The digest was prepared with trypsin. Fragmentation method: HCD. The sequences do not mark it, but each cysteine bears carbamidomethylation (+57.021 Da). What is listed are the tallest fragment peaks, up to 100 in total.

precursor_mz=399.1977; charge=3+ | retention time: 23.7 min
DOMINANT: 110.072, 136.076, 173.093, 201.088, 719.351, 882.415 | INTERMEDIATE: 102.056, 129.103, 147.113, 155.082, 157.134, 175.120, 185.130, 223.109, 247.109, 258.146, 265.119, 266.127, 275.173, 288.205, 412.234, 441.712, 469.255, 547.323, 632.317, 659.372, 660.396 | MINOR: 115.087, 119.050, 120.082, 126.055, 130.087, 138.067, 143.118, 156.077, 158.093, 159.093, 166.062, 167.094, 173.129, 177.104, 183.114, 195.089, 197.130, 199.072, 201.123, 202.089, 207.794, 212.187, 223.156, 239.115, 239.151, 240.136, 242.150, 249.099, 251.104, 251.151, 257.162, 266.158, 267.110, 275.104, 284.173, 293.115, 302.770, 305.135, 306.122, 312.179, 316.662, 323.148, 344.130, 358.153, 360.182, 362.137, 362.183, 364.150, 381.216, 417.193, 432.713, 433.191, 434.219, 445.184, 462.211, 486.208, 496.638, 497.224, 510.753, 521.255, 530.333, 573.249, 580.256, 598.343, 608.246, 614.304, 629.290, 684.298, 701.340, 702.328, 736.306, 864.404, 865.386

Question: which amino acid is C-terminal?
Lysine (K)

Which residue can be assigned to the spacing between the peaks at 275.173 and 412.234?
The difference is 137.061, which corresponds to histidine (H), residue mass 137.059.

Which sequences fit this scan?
{"IAEYSYGHQK": 0.99}

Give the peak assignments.
136.076  imm(Y)
110.072  imm(H)
719.351  y6
173.093  int. AE-CO
201.088  int. AE
882.415  y7
469.255  y4
632.317  y5
157.134  a2
129.103  y1-H2O
265.119  int. EY-CO
102.056  imm(E)
223.109  int. YS-CO
147.113  y1
185.130  b2
412.234  y3
258.146  y2-NH3
266.127  int. HQ
441.712  y7^2
275.173  y2
130.087  y1-NH3
195.089  int. GH
257.162  y2-H2O
445.184  int. SYGH
360.182  y6^2
251.104  int. YS
323.148  int. GHQ
358.153  int. YGH
167.094  int. GH-CO
702.328  y6-NH3
497.224  y8-H2O^2
275.104  int. EY-H2O
486.208  int. YGHQ
865.386  y7-NH3
864.404  y7-H2O
316.662  y5^2
293.115  int. EY
364.150  int. AEY
701.340  y6-H2O

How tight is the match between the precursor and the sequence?
Compared with the calculated m/z (399.1963), the error amounts to +3.6 ppm.

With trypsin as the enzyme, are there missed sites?
It has none.

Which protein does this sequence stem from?
Protocadherin-19 (Pcdh19, Q80TF3, Mus musculus), residues 764 to 773; it is shared, with other genes numbering 1.

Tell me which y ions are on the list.
y1, y2, y3, y4, y5, y6 and y7.